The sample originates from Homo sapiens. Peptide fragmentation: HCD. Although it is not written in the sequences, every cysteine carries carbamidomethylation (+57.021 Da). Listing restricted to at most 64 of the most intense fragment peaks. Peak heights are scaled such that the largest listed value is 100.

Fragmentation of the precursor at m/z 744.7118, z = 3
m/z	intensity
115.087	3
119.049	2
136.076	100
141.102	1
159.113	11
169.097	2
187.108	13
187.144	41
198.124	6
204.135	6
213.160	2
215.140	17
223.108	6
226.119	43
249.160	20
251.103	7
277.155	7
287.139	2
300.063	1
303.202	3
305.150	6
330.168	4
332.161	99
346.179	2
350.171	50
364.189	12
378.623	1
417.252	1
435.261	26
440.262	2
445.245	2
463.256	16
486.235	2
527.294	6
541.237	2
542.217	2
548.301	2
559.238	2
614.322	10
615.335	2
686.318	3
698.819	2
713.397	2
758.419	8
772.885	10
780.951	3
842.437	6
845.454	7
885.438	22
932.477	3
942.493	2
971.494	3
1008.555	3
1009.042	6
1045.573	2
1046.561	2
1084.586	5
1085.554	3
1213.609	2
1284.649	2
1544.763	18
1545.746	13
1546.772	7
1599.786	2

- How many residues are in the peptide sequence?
  Its length is 20 residues.

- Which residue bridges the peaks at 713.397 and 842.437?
  Delta = 129.040; match: glutamate (E) (residue mass 129.043).

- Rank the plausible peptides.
  VSYLPQPYAELEEVSSHVGK
Estimated probability: 0.99

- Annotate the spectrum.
  204.14 is y2, 303.20 is y3, 440.26 is y4, 527.29 is y5, 614.32 is y6, 713.40 is y7, 842.44 is y8, 1213.61 is y11, 1284.65 is y12, 1544.76 is y14, 772.89 is y14(2+), 885.44 is y16(2+), 187.11 is b2, 350.17 is b3, 463.26 is b4, 169.10 is b2-H2O, 332.16 is b3-H2O, 445.25 is b4-H2O, 159.11 is a2, 435.26 is a4, 198.12 is internal PQ-CO, 223.11 is internal SY-CO, 226.12 is internal PQ, 249.16 is internal YL-CO, 251.10 is internal SY, 277.16 is internal YL, 346.18 is internal SYL-H2O, 364.19 is internal SYL, 486.24 is internal PQPY, 686.32 is internal PQPYAE, 136.08 is Y immonium

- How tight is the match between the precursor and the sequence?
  +1.1 ppm, based on a calculated m/z of 744.7109.

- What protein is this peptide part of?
  D-amino acid oxidase regulator (DAOA, P59103), residues 85 to 104.

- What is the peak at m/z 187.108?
  m/z 187.108 is due to b2, that is, the first 2 residues (VS), charge 1+.

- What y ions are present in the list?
  y2, y3, y4, y5, y6, y7, y8, y11, y12, y14 and y16.